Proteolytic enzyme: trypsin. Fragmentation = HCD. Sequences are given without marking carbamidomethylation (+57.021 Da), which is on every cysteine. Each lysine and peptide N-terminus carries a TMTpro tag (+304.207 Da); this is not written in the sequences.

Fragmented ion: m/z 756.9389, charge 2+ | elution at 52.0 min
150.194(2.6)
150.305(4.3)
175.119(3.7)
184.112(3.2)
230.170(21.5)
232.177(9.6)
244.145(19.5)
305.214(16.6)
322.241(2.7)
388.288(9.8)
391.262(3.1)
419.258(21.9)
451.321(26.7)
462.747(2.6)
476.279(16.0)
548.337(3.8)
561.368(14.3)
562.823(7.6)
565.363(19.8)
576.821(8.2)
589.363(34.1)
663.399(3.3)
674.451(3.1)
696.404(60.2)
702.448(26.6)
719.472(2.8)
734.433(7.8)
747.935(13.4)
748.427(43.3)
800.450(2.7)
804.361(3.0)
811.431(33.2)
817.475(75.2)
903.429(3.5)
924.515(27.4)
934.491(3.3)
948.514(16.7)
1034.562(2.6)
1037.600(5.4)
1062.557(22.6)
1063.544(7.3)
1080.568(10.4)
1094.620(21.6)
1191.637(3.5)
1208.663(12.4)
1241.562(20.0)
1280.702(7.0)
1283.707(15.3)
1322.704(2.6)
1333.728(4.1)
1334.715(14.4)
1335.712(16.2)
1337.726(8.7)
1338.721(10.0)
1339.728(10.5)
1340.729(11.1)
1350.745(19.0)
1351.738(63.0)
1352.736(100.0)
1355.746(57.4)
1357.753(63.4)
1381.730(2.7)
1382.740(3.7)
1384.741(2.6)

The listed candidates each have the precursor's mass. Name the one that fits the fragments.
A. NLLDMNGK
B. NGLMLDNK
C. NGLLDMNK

Choice C, NGLLDMNK. Counting the matched b and y ions gives 4 for A, 10 for B and 14 for C.

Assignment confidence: very strong
Fragment ions: b5 817.48, y3 696.40, p-NH3 2+ 748.43, b3 589.36, y4 811.43, y5 924.52, y1 451.32, b4 702.45, b7 1062.56, b1 419.26, y7 1094.62, y2 565.36, b6 948.51, intact tag 305.21, b2 476.28, a3 561.37, p-H2O 2+ 747.94, y6 1037.60, y2-NH3 548.34, a1 391.26, a4 674.45, b5-NH3 800.45, a7 1034.56